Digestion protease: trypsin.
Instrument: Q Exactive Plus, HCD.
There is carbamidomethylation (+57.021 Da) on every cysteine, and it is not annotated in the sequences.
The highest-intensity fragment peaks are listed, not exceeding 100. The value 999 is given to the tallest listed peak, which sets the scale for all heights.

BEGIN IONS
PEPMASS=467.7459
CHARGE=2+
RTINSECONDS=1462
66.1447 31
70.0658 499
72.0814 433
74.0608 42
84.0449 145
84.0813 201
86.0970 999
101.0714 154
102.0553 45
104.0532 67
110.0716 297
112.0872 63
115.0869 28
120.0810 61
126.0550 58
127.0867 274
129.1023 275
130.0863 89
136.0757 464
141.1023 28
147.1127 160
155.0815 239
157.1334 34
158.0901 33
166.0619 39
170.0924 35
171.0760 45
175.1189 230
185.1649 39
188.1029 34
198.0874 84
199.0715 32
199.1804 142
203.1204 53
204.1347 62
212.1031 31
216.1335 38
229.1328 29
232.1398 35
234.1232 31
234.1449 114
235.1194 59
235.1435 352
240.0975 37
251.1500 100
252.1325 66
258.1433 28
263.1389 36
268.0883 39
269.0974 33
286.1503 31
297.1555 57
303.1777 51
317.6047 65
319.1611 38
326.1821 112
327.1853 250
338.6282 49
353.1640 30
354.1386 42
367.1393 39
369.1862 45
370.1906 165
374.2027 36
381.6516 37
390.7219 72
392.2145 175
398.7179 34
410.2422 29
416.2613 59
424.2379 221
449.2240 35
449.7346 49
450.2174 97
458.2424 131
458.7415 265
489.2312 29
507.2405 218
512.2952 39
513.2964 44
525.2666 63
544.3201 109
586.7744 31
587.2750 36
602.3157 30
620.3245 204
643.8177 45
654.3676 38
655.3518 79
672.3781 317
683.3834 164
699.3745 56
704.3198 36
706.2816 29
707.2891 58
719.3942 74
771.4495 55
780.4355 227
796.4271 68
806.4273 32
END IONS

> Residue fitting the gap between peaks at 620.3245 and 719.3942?
Between the peaks lies a gap of 99.0697, matching valine (V), for which the residue mass is 99.0684.

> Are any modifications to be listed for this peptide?
No reportable modification.

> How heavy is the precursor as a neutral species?
It is 933.477 Da, since (m/z − 1.00728) × 2 gives that value.

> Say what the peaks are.
y(1) +K	147.1127
y(2) +S	234.1449
y(4) +GT	392.2145
y(5) +D	507.2405
y(6) +L	620.3245
y(7) +V	719.3942
y(8) +S	806.4273
y(1)-H2O	129.1023
y(1)-NH3	130.0863
y(2)-H2O	216.1335
y(4)-H2O	374.2027
y(5)-H2O	489.2312
y(6)-H2O	602.3157
b(2)-H2O	198.0874
b(2)-NH3	199.0715
b(3)-H2O	297.1555
b(4)-H2O	410.2422
b(5)-H2O	525.2666
a(1)	101.0714
a(2)	188.1029
prec-H2O++	458.7415
imm(V)	72.0814
imm(T)	74.0608
imm(Q-NH3)	84.0449
imm(K-NH3)	84.0813
imm(L/I)	86.0970

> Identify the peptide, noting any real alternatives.
#1 QSVLDGTSK (confidence 99%)

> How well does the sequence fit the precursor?
Since the calculated m/z is 467.7456, the error works out to +0.6 ppm.